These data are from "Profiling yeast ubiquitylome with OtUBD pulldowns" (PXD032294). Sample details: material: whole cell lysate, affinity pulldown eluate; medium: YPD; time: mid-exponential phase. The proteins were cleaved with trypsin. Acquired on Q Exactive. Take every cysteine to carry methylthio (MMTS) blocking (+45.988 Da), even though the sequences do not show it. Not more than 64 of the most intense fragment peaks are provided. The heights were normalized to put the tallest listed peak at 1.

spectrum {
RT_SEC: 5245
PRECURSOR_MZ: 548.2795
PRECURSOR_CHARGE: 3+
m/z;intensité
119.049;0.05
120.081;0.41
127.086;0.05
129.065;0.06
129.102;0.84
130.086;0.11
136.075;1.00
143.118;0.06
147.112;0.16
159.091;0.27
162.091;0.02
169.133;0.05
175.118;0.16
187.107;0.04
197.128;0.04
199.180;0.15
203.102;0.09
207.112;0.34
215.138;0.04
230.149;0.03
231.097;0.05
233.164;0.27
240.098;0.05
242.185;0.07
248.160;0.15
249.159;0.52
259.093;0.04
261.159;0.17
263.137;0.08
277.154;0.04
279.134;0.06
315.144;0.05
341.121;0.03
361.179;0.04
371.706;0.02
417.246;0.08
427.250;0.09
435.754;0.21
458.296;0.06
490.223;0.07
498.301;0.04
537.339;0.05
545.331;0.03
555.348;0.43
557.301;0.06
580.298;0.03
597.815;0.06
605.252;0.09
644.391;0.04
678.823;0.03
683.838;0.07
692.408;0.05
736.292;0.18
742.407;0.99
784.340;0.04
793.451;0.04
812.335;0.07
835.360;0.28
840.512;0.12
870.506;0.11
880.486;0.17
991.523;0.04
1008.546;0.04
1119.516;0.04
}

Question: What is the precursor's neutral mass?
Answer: From (m/z − 1.00728) × 3 we get 1641.817 Da.

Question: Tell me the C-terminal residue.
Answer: Lysine, K.

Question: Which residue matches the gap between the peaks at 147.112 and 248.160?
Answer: gap=101.048; residue=threonine (T); residue mass=101.048

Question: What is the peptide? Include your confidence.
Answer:
1) YLGDWQSTHPPITK [0.99]

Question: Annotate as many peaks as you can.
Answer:
y(1)-H2O: 129.102
y(1)-NH3: 130.086
immonium Y: 136.075
y(1): 147.112
immonium W: 159.091
y(2)-H2O: 230.149
y(2): 248.160
a(2): 249.159
b(2): 277.154
y(4): 458.296
y(5)-H2O: 537.339
y(5): 555.348
y(10) 2+: 597.815
y(12) 2+: 683.838
y(6): 692.408
y(7): 793.451
y(8): 880.486
y(9)-NH3: 991.523
y(9): 1008.546

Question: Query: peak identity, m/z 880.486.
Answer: m/z 880.486 is labelled y(8), which refers to the last 8 residues (STHPPITK), charge 1+.